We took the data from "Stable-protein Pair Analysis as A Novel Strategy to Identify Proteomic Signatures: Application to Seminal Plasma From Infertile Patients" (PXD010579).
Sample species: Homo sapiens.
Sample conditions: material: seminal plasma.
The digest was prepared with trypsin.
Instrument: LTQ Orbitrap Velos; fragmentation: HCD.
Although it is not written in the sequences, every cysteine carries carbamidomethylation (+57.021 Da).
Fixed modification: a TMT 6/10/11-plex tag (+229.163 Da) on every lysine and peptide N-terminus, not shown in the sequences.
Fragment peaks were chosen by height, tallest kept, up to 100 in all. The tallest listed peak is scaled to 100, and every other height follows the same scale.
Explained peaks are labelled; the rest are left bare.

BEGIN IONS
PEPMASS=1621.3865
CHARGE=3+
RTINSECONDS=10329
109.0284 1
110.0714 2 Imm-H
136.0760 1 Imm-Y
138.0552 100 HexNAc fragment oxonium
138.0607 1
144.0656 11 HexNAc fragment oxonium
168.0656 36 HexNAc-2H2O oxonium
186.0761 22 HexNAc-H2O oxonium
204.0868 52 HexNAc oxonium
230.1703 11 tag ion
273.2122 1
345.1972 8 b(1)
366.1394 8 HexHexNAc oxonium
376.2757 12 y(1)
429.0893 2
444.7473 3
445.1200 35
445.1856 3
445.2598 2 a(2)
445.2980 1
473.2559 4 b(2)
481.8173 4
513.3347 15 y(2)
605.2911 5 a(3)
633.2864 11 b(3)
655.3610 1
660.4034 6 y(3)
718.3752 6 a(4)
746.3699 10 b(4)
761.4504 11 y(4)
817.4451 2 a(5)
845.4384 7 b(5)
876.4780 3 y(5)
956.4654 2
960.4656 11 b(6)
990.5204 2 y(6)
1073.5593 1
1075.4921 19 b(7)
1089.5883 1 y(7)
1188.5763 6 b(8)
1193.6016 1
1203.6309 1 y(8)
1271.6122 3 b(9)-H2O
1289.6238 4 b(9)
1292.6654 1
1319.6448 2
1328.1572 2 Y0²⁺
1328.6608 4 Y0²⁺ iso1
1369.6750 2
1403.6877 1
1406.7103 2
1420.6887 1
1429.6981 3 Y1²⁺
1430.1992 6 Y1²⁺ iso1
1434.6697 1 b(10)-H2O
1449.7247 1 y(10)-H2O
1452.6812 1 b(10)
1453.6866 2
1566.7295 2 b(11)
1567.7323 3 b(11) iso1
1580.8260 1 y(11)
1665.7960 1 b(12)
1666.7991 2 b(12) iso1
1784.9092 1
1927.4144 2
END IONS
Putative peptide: DQCIVDDITYNVNDTFHK carrying about 2206 Da of N-glycan of unsettled composition, taking the precursor as the M+1 isotope peak
Conf.: very likely, 90%
Other candidates: none